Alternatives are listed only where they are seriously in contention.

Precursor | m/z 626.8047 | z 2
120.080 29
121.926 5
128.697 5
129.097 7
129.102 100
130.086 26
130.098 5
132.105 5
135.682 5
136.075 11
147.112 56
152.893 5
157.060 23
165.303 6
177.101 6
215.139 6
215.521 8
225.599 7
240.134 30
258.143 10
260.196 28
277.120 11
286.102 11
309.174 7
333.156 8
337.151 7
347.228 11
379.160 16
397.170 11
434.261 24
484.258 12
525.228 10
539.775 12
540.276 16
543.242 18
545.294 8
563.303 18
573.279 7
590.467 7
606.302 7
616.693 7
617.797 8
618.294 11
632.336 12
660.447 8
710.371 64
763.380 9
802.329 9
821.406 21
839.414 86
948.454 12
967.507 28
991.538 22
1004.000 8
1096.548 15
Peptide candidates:
- [Acetyl]-NEKEFESSLK: 90%
Modified residues: acetylation on the N-terminus
Theoretical neutral mass: 1251.5983 Da
From protein: Sec translocon accessory complex subunit YajC (Fjoh_2203, A5FHU0)
Protein positions: 31-40
Peaks accounted for: 120.080 -> imm F | 129.102 -> y1-H2O | 130.086 -> y1-NH3 | 147.112 -> y1 | 157.060 -> b1 | 240.134 -> int(EK-H2O) | 258.143 -> int(EK) | 260.196 -> y2 | 277.120 -> int(EF) | 286.102 -> b2 | 347.228 -> y3 | 397.170 -> b3-NH3 | 434.261 -> y4 | 484.258 -> y8 2+ | 525.228 -> b4-H2O | 539.775 -> y9-H2O 2+ | 543.242 -> b4 | 545.294 -> y5-H2O | 563.303 -> y5 | 617.797 -> precursor-H2O 2+ | 618.294 -> precursor-NH3 2+ | 710.371 -> y6 | 802.329 -> b6-NH3 | 821.406 -> y7-H2O | 839.414 -> y7 | 967.507 -> y8 | 1096.548 -> y9

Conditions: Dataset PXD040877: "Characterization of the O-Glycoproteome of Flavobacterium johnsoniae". Organism of origin: Flavobacterium johnsoniae UW101. Sample details: strain: UW101; extract: SDS-PAGE gel bands, trypsin digest. Peptides were generated by digestion with trypsin. The measurements were made on Orbitrap Fusion Lumos.